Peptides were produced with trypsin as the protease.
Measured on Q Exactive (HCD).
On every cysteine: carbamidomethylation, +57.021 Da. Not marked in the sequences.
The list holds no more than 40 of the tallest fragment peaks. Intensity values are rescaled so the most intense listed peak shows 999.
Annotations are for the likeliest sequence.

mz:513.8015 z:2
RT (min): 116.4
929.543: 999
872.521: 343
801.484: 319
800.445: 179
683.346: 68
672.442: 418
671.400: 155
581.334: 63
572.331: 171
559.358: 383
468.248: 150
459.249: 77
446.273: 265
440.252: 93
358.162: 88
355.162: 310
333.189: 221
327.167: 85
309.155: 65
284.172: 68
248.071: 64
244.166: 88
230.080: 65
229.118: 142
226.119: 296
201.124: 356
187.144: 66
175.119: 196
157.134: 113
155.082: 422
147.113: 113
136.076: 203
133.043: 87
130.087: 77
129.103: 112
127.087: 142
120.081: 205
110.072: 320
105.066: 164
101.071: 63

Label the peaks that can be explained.
127.087 [a2], 155.082 [b2], 175.119 [y1], 226.119 [b3], 327.167 [a4], 333.189 [y3], 355.162 [b4], 440.252 [a5], 446.273 [y4], 468.248 [b5], 559.358 [y5], 581.334 [b6], 672.442 [y6], 801.484 [y7], 872.521 [y8], 929.543 [y9]

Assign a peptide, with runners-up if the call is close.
{"PGAELLLGTR": "confident, 99%"}

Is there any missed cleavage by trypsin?
None present.

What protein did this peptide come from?
Tapasin (TAPBP, O73895, Gallus gallus), residues 223 to 232; the same sequence is also encoded elsewhere (other genes: 5).

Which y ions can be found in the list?
y1, y3, y4, y5, y6, y7, y8 and y9.

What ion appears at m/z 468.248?
At m/z 468.248 the ion is b5, which denotes the first 5 residues (PGAEL), charge 1+.